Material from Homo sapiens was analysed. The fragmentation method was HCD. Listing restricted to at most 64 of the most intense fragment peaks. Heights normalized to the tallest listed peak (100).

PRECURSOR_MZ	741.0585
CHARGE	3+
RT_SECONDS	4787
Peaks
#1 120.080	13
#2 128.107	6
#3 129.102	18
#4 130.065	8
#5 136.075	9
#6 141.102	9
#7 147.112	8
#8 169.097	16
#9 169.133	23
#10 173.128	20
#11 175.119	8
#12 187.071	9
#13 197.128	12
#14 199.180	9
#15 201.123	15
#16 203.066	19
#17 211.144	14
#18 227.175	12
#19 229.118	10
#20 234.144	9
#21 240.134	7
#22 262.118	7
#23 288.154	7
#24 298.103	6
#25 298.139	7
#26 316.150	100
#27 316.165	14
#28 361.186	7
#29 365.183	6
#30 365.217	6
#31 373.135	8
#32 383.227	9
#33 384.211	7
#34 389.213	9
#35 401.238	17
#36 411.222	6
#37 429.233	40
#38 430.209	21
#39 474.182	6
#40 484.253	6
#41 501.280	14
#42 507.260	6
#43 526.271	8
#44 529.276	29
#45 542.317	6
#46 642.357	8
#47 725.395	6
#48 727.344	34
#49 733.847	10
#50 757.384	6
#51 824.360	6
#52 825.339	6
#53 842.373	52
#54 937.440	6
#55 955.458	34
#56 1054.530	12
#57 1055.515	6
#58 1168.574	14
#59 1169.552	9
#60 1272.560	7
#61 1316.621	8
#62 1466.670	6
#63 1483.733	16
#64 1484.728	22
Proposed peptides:
1. SDLILPVPAFNVIN(deam)GGSHAGNK - 0.99
Modified residues: deamidation on N14; Formula: C99H157N27O31; Monoisotopic mass: 2220.1539 Da; Precursor error: -0.1 ppm; Explained intensity: 78%; Bonds covered: 13 of 21; Species: Homo sapiens; Stretches of unproven order: S1-D2, P6-V7, P8-F10, G15-S17, A19-N21
Assignments: 120.080 [imm. F], 129.102 [y1-H2O], 141.102 [int. PA-CO], 147.112 [y1], 169.097 [int. PA], 169.133 [int. PV-CO], 197.128 [int. PV], 199.180 [int. LI-CO], 201.123 [int. DL-CO], 203.066 [b2], 211.144 [int. LP], 227.175 [int. LI], 229.118 [int. DL], 262.118 [int. FN], 288.154 [a3], 298.139 [b3-H2O], 316.150 [b3], 316.165 [int. PAF], 361.186 [int. FNV], 365.217 [int. PVPA], 389.213 [y4], 401.238 [a4], 411.222 [b4-H2O], 429.233 [b4], 430.209 [int. PAFN], 526.271 [y5], 529.276 [int. PAFNV], 542.317 [b5], 642.357 [int. PAFNVI], 727.344 [y8], 733.847 [y15-NH3^2+], 824.360 [y9-H2O], 825.339 [y9-NH3], 842.373 [y9], 937.440 [y10-H2O], 955.458 [y10], 1054.530 [y11], 1168.574 [y12], 1483.733 [y15], 1484.728 [y15 13C]